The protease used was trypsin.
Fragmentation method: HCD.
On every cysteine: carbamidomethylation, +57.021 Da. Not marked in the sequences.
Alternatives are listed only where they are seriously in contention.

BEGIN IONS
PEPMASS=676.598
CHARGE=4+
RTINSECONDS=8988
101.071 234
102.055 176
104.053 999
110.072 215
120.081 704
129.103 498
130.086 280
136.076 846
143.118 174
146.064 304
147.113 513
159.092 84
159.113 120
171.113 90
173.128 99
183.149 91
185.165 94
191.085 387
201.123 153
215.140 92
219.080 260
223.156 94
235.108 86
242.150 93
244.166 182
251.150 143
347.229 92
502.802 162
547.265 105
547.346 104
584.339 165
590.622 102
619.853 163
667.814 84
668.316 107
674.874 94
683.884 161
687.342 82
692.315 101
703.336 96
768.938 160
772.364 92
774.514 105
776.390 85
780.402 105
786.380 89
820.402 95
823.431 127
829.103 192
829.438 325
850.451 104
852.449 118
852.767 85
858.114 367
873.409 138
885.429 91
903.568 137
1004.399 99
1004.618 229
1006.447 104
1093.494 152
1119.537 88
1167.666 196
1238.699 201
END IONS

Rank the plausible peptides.
#1 MSGSGRELGEYGLQAYTEVKTVTVK [high]

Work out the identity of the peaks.
imm. Q = 101.071, imm. E = 102.055, imm. M = 104.053, y_1-H2O = 129.103, y_1-NH3 = 130.086, imm. Y = 136.076, internal LG-CO = 143.118, y_1 = 147.113, internal LG = 171.113, internal TV-CO = 173.128, a_2 = 191.085, internal TV = 201.123, y_4-NH3^2 = 215.140, b_2 = 219.080, internal AY = 235.108, internal LQ = 242.150, y_3 = 347.229, y_9^2 = 502.802, y_5 = 547.346, y_10^2 = 584.339, y_11^2 = 619.853, y_12-H2O^2 = 674.874, y_12^2 = 683.884, y_14^2 = 768.938, y_7 = 774.514, b_22^3 = 786.380, y_23^3 = 829.103, y_23^3 isotope = 829.438, y_24^3 = 858.114, b_19-NH3^2 = 1006.447, y_10 = 1167.666, y_11 = 1238.699